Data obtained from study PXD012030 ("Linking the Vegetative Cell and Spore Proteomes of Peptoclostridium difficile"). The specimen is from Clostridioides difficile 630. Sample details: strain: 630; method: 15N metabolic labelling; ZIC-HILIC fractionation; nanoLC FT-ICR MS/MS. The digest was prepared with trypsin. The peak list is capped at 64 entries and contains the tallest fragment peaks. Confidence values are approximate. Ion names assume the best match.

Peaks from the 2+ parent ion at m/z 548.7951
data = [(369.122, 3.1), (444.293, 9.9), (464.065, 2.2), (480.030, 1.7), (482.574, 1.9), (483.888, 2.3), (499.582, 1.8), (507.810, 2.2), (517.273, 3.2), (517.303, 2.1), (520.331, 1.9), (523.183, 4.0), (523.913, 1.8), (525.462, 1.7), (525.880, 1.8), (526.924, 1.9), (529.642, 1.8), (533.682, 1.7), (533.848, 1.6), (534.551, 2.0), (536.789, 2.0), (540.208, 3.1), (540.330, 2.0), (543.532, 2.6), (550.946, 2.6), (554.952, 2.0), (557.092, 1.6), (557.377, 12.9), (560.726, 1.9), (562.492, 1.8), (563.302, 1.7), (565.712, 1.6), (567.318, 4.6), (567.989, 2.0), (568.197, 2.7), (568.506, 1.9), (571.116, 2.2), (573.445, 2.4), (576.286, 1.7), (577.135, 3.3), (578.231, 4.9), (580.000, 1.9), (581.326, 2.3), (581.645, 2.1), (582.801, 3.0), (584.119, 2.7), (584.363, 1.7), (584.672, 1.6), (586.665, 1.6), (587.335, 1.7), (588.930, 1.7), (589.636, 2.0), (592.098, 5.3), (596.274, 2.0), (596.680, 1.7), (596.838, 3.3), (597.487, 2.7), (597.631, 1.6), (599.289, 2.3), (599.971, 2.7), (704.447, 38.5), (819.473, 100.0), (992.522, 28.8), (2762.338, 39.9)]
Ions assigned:
444.29	y4
557.38	y5 +I
704.45	y6 +F
819.47	y7 +D
540.21	b4
523.18	b4-NH3
Candidate: NYDFIGIVR
Confidence: secure
Calculated monoisotopic mass: 1095.5713 Da; Mass error: +4.0 ppm; Bonds covered: 4 of 8; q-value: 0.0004; Protein match: Peptidase, U32 family (CD630_12280, Q18B88); Protein positions: 325-333; Precursor neutral mass: 1095.576 Da